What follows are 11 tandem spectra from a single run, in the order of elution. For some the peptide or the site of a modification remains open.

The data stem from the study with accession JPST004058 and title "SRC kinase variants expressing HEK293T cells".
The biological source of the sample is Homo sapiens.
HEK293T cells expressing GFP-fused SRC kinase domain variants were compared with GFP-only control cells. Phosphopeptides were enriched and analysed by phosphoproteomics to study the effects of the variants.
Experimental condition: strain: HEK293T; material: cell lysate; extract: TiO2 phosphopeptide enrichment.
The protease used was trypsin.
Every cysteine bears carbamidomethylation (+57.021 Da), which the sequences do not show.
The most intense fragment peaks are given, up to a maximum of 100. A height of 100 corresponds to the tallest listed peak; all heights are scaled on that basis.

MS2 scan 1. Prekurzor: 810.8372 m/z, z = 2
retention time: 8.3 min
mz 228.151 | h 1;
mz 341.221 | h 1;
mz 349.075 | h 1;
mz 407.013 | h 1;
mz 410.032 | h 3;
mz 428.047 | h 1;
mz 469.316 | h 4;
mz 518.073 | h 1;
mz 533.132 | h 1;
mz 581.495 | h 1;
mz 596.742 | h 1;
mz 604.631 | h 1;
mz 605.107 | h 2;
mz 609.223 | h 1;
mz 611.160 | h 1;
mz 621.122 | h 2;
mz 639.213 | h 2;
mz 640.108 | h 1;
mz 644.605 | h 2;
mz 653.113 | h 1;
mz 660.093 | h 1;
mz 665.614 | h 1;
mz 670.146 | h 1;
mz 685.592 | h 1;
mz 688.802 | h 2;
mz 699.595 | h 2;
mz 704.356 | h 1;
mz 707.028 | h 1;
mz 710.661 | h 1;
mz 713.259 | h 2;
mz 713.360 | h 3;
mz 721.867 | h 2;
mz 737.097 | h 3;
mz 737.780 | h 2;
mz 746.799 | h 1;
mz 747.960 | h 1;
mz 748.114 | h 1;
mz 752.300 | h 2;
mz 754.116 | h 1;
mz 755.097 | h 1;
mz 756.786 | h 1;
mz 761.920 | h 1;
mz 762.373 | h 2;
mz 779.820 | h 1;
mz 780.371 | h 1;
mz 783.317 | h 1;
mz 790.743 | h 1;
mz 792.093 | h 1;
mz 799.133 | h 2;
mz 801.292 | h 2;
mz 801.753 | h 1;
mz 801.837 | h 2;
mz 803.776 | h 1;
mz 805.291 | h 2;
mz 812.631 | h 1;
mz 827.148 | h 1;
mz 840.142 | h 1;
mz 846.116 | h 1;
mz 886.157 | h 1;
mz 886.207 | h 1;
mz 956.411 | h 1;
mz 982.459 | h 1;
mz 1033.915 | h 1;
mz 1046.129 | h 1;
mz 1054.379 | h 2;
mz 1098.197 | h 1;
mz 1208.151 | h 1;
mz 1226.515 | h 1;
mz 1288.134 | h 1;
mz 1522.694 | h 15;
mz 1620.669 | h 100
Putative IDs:
#1 RAS[Phospho]EDTTSGS[Phospho]PPKK | 75%
#2 RAS[Phospho]EDTTS[Phospho]GSPPKK | 10%
#3 none of these | 15%
Same sequence; the site is what is uncertain.
Peak identities, assuming the first: y(4) = 469.32, b(5) = 639.21, b(13)-H3PO4²⁺ = 688.80, b(13)²⁺ = 737.78, y(7) = 780.37, precursor-H2O²⁺ = 801.84, y(9) = 982.46, b(10)-H3PO4 = 1054.38, y(11) = 1226.52, precursor = 1620.67

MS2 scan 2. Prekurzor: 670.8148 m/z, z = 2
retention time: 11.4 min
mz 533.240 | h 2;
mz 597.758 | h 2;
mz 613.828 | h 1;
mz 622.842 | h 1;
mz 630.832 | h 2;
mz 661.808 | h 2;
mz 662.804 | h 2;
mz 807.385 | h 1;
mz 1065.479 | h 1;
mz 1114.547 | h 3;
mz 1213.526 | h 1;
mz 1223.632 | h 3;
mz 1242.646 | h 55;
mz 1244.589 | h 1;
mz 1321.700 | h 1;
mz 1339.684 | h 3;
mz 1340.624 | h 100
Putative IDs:
#1 RRVS[Phospho]EVEEEK | 90%
Peak identities: b(8)²⁺ = 533.24, b(9)²⁺ = 597.76, precursor-H2O²⁺ = 661.81, b(6) = 807.39, b(8) = 1065.48, precursor = 1340.62

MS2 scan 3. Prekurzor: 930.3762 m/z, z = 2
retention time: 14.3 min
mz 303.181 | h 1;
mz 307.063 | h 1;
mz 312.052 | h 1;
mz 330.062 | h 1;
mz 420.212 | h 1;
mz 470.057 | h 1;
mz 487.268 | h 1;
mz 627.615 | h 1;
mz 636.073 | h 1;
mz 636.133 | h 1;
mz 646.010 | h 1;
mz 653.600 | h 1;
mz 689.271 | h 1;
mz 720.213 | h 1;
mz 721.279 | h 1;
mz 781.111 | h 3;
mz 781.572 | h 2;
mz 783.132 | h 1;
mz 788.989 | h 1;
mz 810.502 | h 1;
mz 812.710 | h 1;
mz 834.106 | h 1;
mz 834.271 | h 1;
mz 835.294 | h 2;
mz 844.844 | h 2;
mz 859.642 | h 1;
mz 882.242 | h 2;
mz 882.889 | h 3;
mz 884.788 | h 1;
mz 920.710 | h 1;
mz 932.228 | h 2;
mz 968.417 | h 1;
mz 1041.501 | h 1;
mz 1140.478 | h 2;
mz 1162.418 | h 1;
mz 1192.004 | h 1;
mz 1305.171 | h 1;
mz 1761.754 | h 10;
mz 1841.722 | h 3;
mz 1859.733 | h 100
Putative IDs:
#1 GGGSCSGSAGGGGSGS[Phospho]LPSQR | 55%
#2 GGGSCSGSAGGGGS[Phospho]GSLPSQR | 30%
#3 none of these | 15%
Same sequence; the site is what is uncertain.
Peak identities, assuming the first: y(2) = 303.18, y(4) = 487.27, b(11) = 835.29, y(18)²⁺ = 844.84, y(9) = 968.42, y(12)-H3PO4 = 1041.50, b(16)-H3PO4 = 1162.42

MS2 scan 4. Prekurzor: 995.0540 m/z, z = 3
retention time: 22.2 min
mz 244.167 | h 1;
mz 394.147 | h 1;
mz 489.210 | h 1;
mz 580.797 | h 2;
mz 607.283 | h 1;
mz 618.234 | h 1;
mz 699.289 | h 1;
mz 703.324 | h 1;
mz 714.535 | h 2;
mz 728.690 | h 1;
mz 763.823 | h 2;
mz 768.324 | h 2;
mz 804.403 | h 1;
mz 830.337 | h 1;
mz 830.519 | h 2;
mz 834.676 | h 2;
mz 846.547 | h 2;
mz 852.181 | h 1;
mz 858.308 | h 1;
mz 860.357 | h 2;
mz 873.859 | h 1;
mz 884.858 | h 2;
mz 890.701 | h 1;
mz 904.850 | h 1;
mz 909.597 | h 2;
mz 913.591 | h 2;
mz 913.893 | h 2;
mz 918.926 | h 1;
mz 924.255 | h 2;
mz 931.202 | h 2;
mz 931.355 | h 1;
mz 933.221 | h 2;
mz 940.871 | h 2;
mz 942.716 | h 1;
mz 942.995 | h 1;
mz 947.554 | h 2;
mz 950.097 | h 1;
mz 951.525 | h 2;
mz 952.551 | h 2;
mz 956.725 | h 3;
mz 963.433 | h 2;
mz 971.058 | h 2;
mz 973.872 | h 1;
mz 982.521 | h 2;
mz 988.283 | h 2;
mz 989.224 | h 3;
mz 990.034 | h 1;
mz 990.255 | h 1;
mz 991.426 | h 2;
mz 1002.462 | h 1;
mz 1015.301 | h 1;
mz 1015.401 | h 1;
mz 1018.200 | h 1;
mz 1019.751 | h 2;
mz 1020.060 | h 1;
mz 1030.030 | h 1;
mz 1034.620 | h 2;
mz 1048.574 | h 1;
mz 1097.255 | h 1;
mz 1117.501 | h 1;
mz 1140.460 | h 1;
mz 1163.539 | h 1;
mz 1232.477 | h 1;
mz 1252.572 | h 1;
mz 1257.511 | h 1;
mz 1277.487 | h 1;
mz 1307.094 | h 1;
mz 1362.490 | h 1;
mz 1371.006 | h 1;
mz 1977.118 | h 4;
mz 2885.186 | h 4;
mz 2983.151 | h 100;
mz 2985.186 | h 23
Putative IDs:
#1 MEIDES[Phospho]NAGSSKEEAGETS[Phospho]PADESGAPK | 20%
#2 MEIDESNAGSS[Phospho]KEEAGETS[Phospho]PADESGAPK | 10%
#3 MEIDESNAGS[Phospho]SKEEAGETS[Phospho]PADESGAPK | 10%
#4 MEIDESNAGSSKEEAGET[Phospho]S[Phospho]PADESGAPK | 5%
#5 none of these | 55%
Same sequence; the site is what is uncertain.
Peak identities, assuming the first: y(2) = 244.17, b(4) = 489.21, b(5) = 618.23, y(7) = 703.32, b(17)-H3PO4²⁺ = 873.86, precursor = 2983.15

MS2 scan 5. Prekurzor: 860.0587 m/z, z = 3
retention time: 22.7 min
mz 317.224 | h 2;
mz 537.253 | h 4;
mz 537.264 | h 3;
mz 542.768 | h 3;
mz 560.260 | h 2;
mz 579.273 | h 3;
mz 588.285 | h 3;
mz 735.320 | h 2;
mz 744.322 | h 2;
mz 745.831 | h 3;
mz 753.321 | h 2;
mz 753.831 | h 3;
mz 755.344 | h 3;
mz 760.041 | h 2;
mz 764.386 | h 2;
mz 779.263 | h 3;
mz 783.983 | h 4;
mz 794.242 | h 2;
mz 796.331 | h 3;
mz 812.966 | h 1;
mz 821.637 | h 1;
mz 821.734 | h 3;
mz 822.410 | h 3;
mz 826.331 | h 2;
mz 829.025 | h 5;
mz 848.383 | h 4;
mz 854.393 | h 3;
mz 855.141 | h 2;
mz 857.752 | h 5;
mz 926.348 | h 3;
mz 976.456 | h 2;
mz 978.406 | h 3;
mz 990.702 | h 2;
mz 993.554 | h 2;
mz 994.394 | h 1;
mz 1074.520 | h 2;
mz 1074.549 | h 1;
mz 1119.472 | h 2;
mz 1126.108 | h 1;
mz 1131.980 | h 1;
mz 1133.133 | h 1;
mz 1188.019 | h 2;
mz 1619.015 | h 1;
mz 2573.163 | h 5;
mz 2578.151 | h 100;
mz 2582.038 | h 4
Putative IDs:
#1 APKPPTDGSTS[Phospho]PTSTPSEDQEALGK | 50%
#2 APKPPTDGS[Phospho]TSPTSTPSEDQEALGK | 20%
#3 APKPPTDGST[Phospho]SPTSTPSEDQEALGK | 10%
#4 none of these | 20%
Same sequence; the site is what is uncertain.
Peak identities, assuming the first: y(3) = 317.22, y(10)²⁺ = 537.26, y(11)-NH3²⁺ = 579.27, b(15)-H2O²⁺ = 744.32, b(15)²⁺ = 753.32, b(8) = 764.39, precursor-NH3³⁺ = 854.39, y(9) = 976.46, b(11) = 1119.47, b(23)²⁺ = 1188.02, precursor = 2578.15

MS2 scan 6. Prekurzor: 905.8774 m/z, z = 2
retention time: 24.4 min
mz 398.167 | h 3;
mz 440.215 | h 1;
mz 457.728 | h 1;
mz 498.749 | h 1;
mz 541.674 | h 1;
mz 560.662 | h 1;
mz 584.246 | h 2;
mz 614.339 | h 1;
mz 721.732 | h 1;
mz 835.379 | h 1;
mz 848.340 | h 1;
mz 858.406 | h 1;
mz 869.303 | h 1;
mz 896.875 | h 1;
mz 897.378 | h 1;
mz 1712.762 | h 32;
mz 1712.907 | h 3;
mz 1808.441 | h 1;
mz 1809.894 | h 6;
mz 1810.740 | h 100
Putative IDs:
#1 [Gln->pyro-Glu]-QNTAWDTETS[Phospho]PRGER | 50%
#2 [Gln->pyro-Glu]-QNTAWDTET[Phospho]SPRGER | 5%
#3 none of these | 45%
Same sequence; the site is what is uncertain.
Peak identities, assuming the first: b(4) = 398.17, b(5) = 584.25, y(5) = 614.34, precursor-H2O²⁺ = 896.88, precursor-NH3²⁺ = 897.38, precursor = 1810.74

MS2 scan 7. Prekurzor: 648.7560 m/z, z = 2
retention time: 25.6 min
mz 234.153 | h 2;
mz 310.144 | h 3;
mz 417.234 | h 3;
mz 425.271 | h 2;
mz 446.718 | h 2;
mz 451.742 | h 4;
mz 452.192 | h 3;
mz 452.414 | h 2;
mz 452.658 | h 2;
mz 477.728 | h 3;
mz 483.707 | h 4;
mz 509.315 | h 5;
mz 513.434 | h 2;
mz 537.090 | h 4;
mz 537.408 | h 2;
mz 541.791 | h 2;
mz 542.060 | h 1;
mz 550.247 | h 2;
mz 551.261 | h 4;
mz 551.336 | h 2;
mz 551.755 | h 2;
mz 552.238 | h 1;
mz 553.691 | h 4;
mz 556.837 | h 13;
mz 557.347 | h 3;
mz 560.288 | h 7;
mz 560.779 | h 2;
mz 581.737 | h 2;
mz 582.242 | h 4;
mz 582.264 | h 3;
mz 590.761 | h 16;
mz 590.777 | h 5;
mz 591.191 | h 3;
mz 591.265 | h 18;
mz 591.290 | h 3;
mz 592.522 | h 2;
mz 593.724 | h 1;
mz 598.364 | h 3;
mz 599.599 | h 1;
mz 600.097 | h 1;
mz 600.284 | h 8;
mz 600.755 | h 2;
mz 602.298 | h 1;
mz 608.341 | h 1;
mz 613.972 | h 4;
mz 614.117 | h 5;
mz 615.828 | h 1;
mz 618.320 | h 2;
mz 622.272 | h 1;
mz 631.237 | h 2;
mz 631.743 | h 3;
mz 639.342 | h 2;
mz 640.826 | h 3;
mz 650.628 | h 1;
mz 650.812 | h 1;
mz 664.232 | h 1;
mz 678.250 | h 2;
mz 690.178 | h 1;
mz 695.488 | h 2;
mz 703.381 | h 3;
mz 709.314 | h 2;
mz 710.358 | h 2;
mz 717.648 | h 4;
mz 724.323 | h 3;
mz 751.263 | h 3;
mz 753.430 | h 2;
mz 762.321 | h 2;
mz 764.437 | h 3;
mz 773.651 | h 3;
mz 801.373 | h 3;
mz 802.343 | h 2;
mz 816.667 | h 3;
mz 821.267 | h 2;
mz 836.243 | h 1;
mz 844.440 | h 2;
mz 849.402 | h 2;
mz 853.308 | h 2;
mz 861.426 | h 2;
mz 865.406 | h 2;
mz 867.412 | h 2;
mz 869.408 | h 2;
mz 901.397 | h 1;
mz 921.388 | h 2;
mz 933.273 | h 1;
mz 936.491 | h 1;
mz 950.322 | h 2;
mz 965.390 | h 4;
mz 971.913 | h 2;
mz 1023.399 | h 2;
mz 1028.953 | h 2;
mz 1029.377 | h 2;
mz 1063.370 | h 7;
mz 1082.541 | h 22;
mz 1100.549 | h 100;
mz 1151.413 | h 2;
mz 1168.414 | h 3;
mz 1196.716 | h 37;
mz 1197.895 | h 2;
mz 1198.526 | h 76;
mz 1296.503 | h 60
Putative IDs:
#1 [Gln->pyro-Glu]-QSS[Phospho]S[Phospho]RFNLSK | 50%
#2 [Gln->pyro-Glu]-QS[Phospho]SS[Phospho]RFNLSK | 35%
#3 [Gln->pyro-Glu]-QS[Phospho]S[Phospho]SRFNLSK | 5%
Same sequence; the site is what is uncertain.
Peak identities, assuming the first: y(7)-H3PO4²⁺ = 417.23, b(5)-H3PO4 = 591.19, y(5) = 608.34, y(6) = 764.44, b(6) = 836.24, b(7)-NH3 = 933.27, b(8)-H3PO4 = 965.39, b(8) = 1063.37, precursor = 1296.50

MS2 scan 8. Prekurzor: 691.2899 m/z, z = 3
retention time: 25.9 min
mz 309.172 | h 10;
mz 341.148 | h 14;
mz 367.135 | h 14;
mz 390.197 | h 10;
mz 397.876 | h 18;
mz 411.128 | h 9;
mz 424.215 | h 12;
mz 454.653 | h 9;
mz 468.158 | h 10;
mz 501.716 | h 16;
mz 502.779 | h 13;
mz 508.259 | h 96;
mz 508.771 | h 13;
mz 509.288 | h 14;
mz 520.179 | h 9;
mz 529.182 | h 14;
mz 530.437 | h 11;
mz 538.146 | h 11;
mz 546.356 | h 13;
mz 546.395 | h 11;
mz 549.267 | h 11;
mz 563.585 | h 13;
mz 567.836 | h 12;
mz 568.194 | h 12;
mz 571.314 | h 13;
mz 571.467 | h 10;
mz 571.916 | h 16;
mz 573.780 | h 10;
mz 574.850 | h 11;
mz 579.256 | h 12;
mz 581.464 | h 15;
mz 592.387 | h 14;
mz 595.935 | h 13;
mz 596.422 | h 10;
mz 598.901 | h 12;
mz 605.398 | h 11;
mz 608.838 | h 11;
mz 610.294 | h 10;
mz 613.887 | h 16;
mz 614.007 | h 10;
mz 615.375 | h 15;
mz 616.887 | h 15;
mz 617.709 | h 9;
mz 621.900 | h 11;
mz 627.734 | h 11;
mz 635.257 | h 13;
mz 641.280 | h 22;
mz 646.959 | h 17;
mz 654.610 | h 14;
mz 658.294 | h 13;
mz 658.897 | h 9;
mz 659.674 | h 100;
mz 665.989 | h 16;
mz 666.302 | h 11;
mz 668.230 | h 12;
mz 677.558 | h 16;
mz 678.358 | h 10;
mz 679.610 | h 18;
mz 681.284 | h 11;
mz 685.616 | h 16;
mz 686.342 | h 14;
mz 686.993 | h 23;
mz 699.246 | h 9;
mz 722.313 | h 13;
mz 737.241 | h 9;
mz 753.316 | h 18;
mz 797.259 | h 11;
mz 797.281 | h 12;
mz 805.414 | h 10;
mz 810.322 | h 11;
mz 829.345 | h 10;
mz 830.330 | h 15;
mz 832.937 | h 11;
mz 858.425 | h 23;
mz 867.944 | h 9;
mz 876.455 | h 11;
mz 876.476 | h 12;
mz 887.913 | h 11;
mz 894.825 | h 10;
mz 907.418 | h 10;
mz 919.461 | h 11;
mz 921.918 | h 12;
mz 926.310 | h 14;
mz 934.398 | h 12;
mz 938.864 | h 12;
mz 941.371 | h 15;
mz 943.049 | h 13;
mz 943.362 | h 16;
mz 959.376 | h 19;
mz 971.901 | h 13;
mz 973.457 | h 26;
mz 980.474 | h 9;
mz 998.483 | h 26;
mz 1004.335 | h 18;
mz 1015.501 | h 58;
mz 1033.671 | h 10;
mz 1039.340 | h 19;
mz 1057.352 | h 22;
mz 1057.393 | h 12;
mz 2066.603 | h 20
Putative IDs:
#1 ENDKT[Phospho]EEMPNDSVLENK | 90%
Peak identities: y(3) = 390.20, b(7)-H2O²⁺ = 454.65, y(9)²⁺ = 508.26, b(8)-H2O²⁺ = 520.18, b(8)²⁺ = 529.18, y(14)³⁺ = 571.92, y(10)²⁺ = 573.78, b(5) = 668.23, precursor-NH3³⁺ = 685.62, b(6) = 797.28, b(7) = 926.31, b(8)-H3PO4 = 959.38, y(16)²⁺ = 971.90, y(9)-NH3 = 998.48, y(9) = 1015.50, b(8)-H2O = 1039.34, b(8) = 1057.35

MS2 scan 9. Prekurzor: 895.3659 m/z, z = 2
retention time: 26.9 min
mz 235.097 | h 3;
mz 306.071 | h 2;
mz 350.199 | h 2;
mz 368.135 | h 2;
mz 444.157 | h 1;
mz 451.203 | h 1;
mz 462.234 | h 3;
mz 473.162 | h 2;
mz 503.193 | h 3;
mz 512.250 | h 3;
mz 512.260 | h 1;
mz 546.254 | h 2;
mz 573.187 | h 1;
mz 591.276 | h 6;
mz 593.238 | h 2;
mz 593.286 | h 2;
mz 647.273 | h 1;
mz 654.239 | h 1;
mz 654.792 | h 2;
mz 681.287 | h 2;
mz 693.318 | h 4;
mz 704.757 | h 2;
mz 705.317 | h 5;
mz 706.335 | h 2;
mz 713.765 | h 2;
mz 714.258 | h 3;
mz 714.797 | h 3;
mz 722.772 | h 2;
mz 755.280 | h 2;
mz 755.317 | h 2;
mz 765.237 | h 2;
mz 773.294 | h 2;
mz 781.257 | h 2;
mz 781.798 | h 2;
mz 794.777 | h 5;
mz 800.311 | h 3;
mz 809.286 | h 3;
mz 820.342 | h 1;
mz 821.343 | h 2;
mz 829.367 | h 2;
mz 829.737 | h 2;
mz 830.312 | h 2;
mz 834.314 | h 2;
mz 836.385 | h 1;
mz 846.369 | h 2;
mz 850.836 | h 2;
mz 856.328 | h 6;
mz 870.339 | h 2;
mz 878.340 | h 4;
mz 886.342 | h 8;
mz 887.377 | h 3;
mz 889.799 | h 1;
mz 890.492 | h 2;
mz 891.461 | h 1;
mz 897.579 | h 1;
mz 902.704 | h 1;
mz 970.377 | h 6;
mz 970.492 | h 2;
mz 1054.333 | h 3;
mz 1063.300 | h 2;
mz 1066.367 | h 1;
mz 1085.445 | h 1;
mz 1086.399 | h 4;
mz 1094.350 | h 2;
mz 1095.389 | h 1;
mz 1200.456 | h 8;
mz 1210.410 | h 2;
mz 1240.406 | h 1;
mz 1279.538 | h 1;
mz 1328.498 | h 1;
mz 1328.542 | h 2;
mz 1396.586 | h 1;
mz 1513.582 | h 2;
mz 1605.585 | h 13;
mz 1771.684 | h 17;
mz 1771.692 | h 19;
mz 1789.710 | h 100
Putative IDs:
#1 LAYNENDNTY[Phospho]YAMK | 95%
#2 LAYNENDNTYY[Phospho]AMK | 5%
Same sequence; the site is what is uncertain.
Peak identities, assuming the first: b(4) = 462.23, int(NEND) = 473.16, y(4) = 512.25, b(5) = 591.28, b(6) = 705.32, y(5) = 755.28, y(12)-NH3²⁺ = 794.78, b(7) = 820.34, y(13)-NH3²⁺ = 830.31, precursor-H3PO4²⁺ = 846.37, y(6) = 856.33, precursor-H2O²⁺ = 886.34, y(7) = 970.38, y(10) = 1328.50, y(12) = 1605.59, precursor = 1789.71

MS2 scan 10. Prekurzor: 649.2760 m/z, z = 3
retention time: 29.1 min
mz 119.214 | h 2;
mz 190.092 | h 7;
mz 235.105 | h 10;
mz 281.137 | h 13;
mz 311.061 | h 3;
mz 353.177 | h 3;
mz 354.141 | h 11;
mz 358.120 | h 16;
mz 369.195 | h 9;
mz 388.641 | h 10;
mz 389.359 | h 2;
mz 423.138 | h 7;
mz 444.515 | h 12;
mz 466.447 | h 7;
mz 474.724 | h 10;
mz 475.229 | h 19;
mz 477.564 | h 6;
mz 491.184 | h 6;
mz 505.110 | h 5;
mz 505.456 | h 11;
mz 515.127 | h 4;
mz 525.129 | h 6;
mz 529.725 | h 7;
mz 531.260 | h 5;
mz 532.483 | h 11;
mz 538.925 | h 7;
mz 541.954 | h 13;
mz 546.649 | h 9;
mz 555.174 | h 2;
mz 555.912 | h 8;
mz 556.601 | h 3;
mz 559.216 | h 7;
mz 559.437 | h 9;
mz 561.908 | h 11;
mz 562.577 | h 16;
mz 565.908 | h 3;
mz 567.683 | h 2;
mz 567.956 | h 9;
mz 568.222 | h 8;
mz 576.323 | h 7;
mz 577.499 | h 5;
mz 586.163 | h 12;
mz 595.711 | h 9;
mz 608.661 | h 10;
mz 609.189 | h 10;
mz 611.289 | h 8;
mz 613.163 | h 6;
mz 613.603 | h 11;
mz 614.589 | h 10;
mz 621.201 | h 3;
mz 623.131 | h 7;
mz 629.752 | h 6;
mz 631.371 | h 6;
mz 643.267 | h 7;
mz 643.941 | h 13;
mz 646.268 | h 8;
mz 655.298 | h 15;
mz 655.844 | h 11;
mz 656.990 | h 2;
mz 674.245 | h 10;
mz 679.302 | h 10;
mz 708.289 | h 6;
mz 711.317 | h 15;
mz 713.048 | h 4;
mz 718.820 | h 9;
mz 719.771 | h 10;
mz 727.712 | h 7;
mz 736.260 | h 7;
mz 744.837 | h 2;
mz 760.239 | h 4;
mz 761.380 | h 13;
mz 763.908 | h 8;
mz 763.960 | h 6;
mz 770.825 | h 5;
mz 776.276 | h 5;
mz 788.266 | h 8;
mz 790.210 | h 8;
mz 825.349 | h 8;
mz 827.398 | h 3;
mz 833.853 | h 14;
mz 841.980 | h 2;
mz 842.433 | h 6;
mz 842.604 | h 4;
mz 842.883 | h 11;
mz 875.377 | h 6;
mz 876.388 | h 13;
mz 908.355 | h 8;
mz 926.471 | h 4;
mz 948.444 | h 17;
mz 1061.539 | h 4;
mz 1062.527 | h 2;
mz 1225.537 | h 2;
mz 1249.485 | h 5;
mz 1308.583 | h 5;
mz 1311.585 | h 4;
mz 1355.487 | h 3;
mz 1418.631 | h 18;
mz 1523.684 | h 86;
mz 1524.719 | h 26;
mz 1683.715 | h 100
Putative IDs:
#1 DFCSQSCLSTY[Phospho]ELKK | 95%
Peak identities: a(2) = 235.11, b(3) = 423.14, y(7)²⁺ = 474.72, y(8)²⁺ = 531.26, y(13)³⁺ = 561.91, y(9)²⁺ = 611.29, b(5)-NH3 = 621.20, precursor-H2O³⁺ = 643.27, y(11)²⁺ = 718.82, y(13)-NH3²⁺ = 833.85, y(7) = 948.44, y(8) = 1061.54, y(10) = 1308.58, y(11)-H2O = 1418.63, y(12) = 1523.68, y(13) = 1683.72

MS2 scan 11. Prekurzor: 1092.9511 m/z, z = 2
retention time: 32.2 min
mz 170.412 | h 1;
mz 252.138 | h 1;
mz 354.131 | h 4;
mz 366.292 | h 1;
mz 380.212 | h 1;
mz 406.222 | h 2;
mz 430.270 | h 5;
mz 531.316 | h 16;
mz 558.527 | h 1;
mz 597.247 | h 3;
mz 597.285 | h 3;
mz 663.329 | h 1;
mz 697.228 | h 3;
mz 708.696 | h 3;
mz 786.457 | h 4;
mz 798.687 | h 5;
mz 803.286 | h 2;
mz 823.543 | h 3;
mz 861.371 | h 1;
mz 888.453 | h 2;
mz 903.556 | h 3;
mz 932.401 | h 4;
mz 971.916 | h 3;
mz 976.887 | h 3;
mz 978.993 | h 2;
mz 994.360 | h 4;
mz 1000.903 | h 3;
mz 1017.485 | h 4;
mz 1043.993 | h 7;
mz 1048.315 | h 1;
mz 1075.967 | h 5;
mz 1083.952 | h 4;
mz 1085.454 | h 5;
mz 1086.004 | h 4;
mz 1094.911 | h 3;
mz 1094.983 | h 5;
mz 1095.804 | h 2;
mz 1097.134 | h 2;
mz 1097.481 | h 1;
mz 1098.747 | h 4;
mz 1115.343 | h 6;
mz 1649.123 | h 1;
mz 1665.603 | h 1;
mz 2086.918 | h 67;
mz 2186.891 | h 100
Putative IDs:
#1 KGS[Phospho]MIS[Phospho]VMSSEGNADTPVSK | 75%
#2 KGS[Phospho]MISVMSS[Phospho]EGNADTPVSK | 10%
#3 KGS[Phospho]MISVMS[Phospho]SEGNADTPVSK | 5%
Same sequence; the site is what is uncertain.
Peak identities, assuming the first: y(4) = 430.27, y(5) = 531.32, b(5) = 597.25, y(9) = 888.45, b(8) = 994.36, y(10) = 1017.49, precursor-H2O²⁺ = 1083.95